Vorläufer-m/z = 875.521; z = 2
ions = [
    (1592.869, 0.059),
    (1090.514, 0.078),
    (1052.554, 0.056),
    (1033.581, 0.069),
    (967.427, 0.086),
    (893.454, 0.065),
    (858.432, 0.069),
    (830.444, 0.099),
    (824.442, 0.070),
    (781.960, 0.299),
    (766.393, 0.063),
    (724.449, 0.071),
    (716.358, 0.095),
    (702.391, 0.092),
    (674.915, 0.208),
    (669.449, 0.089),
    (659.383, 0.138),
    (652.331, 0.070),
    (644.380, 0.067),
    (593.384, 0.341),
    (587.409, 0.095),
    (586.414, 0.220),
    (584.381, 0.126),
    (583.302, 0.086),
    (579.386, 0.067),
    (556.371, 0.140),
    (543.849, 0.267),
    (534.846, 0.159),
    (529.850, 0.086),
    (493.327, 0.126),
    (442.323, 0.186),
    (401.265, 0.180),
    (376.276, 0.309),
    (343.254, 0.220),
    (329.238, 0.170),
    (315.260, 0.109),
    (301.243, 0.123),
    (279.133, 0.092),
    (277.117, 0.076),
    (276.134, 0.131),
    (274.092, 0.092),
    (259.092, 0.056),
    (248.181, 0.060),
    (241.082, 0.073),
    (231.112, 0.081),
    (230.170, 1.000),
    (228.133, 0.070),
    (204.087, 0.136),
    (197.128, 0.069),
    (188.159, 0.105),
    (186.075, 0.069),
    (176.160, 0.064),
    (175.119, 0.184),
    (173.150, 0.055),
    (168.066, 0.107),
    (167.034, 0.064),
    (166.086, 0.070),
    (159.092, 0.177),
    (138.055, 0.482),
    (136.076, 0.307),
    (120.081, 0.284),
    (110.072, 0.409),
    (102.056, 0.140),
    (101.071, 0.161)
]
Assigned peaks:
376.276	y1
586.414	y3
343.254	b1
442.323	b2
556.371	b3
669.449	b4
1033.581	b7
315.260	a1
136.076	imm Y
230.170	tag ion
Likeliest peptide: [TMT6plex]-LVNIYNSMPLK[TMT6plex]
How sure: almost certain, 99%
Runners-up: -
Modified residues: a TMT 6/10/11-plex tag on the N-terminus and a TMT 6/10/11-plex tag on K11
Chemical formula: C75[13C]8H138N16[15N]2O20S
Explained intensity: 28%
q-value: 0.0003
Protein's organism: Canis lupus
Measured neutral mass: 1749.027 Da
Order taken from the database: Y5-S7, P9-L10

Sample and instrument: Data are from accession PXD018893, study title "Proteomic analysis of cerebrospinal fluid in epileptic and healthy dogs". The biological material was derived from Canis lupus familiaris. The protease here was trypsin. The data come from Q Exactive Plus.